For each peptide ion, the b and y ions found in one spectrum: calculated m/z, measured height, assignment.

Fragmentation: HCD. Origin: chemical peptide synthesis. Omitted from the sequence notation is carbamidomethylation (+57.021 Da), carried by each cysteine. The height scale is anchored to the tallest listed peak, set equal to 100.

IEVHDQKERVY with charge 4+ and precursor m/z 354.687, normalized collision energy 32
182.081: 30 "y1"
240.134: 13 "b4++"
243.134: 2 "b2"
281.150: 6 "y2"
347.698: 3 "y5++"
358.849: 6 "y8+++"
379.200: 2 "b9+++"
411.727: 4 "y6++"
437.251: 39 "y3"
469.241: 7 "y7++"
537.770: 41 "y8++"
566.293: 100 "y4"
568.296: 4 "b9++"
694.388: 28 "y5"
822.447: 17 "y6"
937.474: 28 "y7"

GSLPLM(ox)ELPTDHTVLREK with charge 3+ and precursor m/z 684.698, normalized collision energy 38
145.061: 2 "b2"
147.113: 3 "y1"
258.145: 3 "b3"
432.257: 10 "y3"
441.761: 13 "y7++"
499.275: 2 "y8++"
545.341: 16 "y4"
549.799: 6 "y9++"
598.325: 64 "y10++"
644.409: 23 "y5"
654.867: 24 "y11++"
719.388: 8 "y12++"
745.457: 40 "y6"
792.906: 20 "y13++"
849.448: 12 "y14++"
882.516: 63 "y7"
997.543: 13 "y8"
1098.590: 16 "y9"
1195.643: 100 "y10"
1308.727: 9 "y11"
1437.770: 4 "y12"

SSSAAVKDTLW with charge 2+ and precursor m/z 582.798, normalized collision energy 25
175.071: 15 "b2"
205.097: 100 "y1"
262.103: 4 "b3"
318.181: 9 "y2"
333.140: 6 "b4"
404.178: 14 "b5"
416.732: 1 "y7++"
424.211: 2 "b9++"
480.753: 1 "b10++"
495.766: 4 "y9++"
503.246: 12 "b6"
631.341: 2 "b7"
662.351: 25 "y5"
746.368: 4 "b8"
761.419: 36 "y6"
832.456: 42 "y7"
847.416: 28 "b9"
903.493: 18 "y8"
960.500: 80 "b10"
990.525: 25 "y9"

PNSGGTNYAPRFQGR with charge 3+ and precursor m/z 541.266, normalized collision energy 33
175.119: 9 "y1"
212.103: 26 "b2"
232.140: 1 "y2"
299.135: 8 "b3"
380.714: 4 "y6++"
416.233: 3 "y7++"
497.764: 7 "y8++"
507.267: 2 "y4"
554.786: 7 "y9++"
605.310: 9 "y10++"
633.821: 22 "y11++"
662.331: 36 "y12++"
705.847: 100 "y13++"
762.869: 98 "y14++"

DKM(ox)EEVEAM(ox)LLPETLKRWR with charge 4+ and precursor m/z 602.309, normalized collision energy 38
175.119: 13 "y1"
244.129: 4 "b2"
325.129: 1 "b5++"
361.198: 2 "y2"
362.545: 5 "y8+++"
374.663: 1 "b6++"
391.165: 1 "b3"
430.267: 9 "y6++"
439.184: 2 "b7++"
474.703: 3 "b8++"
494.788: 5 "y7++"
517.299: 1 "y3"
520.207: 3 "b4"
543.314: 100 "y8++"
548.220: 1 "b9++"
599.856: 30 "y9++"
649.250: 8 "b5"
656.398: 32 "y10++"
729.916: 7 "y11++"
748.318: 7 "b6"
765.435: 6 "y12++"
829.956: 2 "y13++"
859.526: 1 "y6"
877.361: 4 "b7"
948.398: 5 "b8"
1085.621: 3 "y8"
1095.433: 2 "b9"